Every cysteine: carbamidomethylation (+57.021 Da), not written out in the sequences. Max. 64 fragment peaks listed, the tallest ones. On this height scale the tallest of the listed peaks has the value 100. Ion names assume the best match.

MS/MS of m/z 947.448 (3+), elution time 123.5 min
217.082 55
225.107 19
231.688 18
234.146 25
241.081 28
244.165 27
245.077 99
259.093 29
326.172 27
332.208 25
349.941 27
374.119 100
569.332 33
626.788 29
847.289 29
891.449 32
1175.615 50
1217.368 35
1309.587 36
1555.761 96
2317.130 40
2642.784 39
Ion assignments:
ion	m/z
y(2) +SK	234.15
y(10)	1175.62
y(15)++	891.45
b(2) +DE	245.08
b(3) +E	374.12
b(7)	847.29
a(2)	217.08
EE-H2O internal	241.08
EE internal	259.09
Best hit: DEEEDQTLVNLDTYTSDLHFQISK
Estimated confidence: 90%
Molecular formula: C122H186N30O48; Matched intensity: 50%; Backbone bonds with an ion: 6 of 23; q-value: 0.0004

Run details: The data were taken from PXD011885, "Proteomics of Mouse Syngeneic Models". The sample was prepared from Mus musculus. Recorded for this sample: strain: EL4; tumor type: T cell lymphoma; extract: membrane-enriched fraction. Cleaved with trypsin. Spectra were acquired by HCD fragmentation; the instrument was Q Exactive.